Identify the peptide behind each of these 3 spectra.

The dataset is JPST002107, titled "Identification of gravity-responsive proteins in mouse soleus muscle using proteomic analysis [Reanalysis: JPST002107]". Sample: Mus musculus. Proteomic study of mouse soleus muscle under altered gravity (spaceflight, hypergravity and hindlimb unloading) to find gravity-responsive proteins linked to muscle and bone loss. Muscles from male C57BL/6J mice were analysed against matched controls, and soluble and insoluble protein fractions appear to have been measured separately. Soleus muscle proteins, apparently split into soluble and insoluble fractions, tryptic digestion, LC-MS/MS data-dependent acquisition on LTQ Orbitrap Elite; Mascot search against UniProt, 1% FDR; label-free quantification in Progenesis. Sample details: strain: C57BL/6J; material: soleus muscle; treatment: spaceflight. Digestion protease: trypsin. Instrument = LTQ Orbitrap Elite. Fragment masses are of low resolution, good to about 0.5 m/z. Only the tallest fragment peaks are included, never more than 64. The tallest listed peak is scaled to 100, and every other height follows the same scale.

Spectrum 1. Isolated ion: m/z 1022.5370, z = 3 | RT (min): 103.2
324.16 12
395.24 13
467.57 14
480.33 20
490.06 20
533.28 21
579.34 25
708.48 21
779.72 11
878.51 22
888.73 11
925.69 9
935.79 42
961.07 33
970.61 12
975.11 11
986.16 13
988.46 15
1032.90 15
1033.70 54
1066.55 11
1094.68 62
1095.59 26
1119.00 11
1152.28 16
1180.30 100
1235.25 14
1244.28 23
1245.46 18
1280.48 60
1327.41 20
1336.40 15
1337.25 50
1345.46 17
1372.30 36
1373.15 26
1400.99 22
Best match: VSHALAEGLGVIAC(+57.02)IGEKLDEREAGITEK
How sure: 0.90
Modified residues: carbamidomethylation on C14
Matched intensity: 34%
Cleavages seen: 7 of 28
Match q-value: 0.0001
Observed mass: 3064.589 Da
Interpreted peaks: 1066.55 = y19(2+) | 1094.68 = y20(2+) | 1244.28 = y23(2+) | 324.16 = b3 | 395.24 = b4 | 579.34 = b6 | 708.48 = b7 | 878.51 = b9 | 935.79 = b10 | 1345.46 = b26(2+) | 1235.25 = y23-H2O(2+) | 1327.41 = y25-H2O(2+) | 480.33 = a5 | 1336.40 = y25(2+) or b26-H2O(2+)

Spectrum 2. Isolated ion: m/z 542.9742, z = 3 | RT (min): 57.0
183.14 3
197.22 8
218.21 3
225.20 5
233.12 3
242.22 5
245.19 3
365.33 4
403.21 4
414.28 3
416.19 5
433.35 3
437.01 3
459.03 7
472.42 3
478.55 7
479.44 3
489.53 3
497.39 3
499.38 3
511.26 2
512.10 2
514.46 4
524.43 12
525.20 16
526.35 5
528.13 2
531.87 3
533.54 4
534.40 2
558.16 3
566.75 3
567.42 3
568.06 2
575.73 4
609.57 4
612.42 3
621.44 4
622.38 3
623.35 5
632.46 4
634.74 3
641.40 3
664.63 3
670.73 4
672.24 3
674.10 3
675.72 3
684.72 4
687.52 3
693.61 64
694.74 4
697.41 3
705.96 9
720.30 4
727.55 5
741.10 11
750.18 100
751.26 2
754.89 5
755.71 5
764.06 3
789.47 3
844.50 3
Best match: KLYRPFQSELFAK
How sure: 0.99
Modified residues: none
Matched intensity: 49%
Cleavages seen: 5 of 12
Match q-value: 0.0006
Observed mass: 1625.901 Da
Interpreted peaks: 218.21 = y2 | 365.33 = y3 | 478.55 = y4 | 693.61 = y11(2+) | 750.18 = y12(2+) | 525.20 = y9-H2O(2+) | 741.10 = b12(2+) or y12-H2O(2+) | 479.44 = y4 iso1

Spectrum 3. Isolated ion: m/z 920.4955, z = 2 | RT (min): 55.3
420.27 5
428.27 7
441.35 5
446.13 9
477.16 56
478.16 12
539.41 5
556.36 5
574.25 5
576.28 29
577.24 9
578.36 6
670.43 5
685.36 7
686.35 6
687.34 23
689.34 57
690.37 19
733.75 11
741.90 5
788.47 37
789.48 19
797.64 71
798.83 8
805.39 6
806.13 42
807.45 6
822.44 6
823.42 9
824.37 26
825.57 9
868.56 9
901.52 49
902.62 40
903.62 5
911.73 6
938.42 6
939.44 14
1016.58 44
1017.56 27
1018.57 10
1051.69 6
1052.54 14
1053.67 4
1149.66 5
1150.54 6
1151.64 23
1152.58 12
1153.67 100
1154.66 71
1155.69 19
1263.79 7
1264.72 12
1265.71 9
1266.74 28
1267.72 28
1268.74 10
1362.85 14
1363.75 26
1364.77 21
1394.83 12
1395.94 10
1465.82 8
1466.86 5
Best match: MDKAQIHDLVLVGGSTR
How sure: 0.99
Modified residues: none
Matched intensity: 80%
Cleavages seen: 12 of 16
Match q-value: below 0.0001
Observed mass: 1838.976 Da
Interpreted peaks: 420.27 = y4 | 477.16 = y5 | 576.28 = y6 | 689.34 = y7 | 788.47 = y8 | 901.52 = y9 | 1016.58 = y10 | 1153.67 = y11 | 1266.74 = y12 | 1394.83 = y13 | 1465.82 = y14 | 733.75 = y14(2+) | 797.64 = y15(2+) | 446.13 = b4 | 574.25 = b5 | 687.34 = b6 | 824.37 = b7 | 939.44 = b8 | 1052.54 = b9 | 1151.64 = b10 | 1264.72 = b11 | 1363.75 = b12 | 428.27 = b4-H2O | 556.36 = b5-H2O | 670.43 = b6-NH3 | 807.45 = b7-NH3 | 911.73 = prec-H2O(2+) | 478.16 = y5 iso1 | 577.24 = y6 iso1 | 690.37 = y7 iso1 | 789.48 = y8 iso1 | 825.57 = b7 iso1 | 1017.56 = y10 iso1 | 1053.67 = b9 iso1 | 1152.58 = b10 iso1 | 1154.66 = y11 iso1 | 1265.71 = b11 iso1 | 1267.72 = y12 iso1 | 1364.77 = b12 iso1 | 1395.94 = y13 iso1 | 1466.86 = y14 iso1